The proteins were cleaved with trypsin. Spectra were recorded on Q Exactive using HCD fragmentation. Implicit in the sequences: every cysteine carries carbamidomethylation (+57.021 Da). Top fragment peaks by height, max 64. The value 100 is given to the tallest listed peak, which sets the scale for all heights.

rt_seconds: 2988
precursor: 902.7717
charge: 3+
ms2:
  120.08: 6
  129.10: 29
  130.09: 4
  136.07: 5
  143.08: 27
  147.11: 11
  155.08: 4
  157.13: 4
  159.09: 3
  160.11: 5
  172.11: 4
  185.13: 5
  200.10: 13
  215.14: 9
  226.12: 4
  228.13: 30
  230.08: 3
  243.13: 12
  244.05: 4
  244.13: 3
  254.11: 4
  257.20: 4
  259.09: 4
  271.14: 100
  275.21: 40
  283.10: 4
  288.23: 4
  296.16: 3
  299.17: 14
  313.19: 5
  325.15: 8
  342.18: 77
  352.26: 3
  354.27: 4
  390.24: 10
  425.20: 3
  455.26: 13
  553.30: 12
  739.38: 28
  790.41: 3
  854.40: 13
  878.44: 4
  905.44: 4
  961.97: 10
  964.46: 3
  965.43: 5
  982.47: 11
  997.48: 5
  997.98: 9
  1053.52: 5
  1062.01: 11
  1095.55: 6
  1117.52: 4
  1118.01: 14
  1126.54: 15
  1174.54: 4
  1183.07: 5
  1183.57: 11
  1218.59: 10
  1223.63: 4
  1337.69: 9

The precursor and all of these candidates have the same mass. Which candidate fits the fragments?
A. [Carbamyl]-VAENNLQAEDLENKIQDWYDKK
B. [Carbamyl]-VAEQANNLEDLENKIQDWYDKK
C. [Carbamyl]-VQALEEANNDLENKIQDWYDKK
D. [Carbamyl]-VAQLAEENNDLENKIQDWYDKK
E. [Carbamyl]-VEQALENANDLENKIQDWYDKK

C.

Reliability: 0.85
Marked peaks: 147.11 -> y1+ +K, 275.21 -> y2+ +K, 390.24 -> y3+ +D, 553.30 -> y4+ +Y, 739.38 -> y5+ +W, 854.40 -> y6+ +D, 982.47 -> y7+ +Q, 1095.55 -> y8+ +I, 1223.63 -> y9+ +K, 1337.69 -> y10+ +N, 790.41 -> y12++ +LE, 961.97 -> y15++ +NND, 997.48 -> y16++ +A, 1062.01 -> y17++ +E, 1126.54 -> y18++ +E, 1183.07 -> y19++ +L, 1218.59 -> y20++ +A, 143.08 -> b1+ +[Carbamyl]-V, 271.14 -> b2+ +Q, 342.18 -> b3+ +A, 455.26 -> b4+ +L, 129.10 -> y1-H2O+, 130.09 -> y1-NH3+, 257.20 -> y2-H2O+, 964.46 -> y7-H2O+, 965.43 -> y7-NH3+, 1117.52 -> y18-H2O++, 1118.01 -> y18-NH3++, 1174.54 -> y19-NH3++, 254.11 -> b2-NH3+, 325.15 -> b3-NH3+, 157.13 -> internal-AL-CO, 172.11 -> internal-QA-CO, 185.13 -> internal-AL, 200.10 -> internal-QA, 215.14 -> internal-LE-CO, 230.08 -> internal-ND, 243.13 -> internal-LE, 244.13 -> internal-DK, 259.09 -> internal-EE, 313.19 -> internal-QAL, 136.07 -> imm Y, 159.09 -> imm W, 997.98 -> y16++ isotope, 1183.57 -> y19++ isotope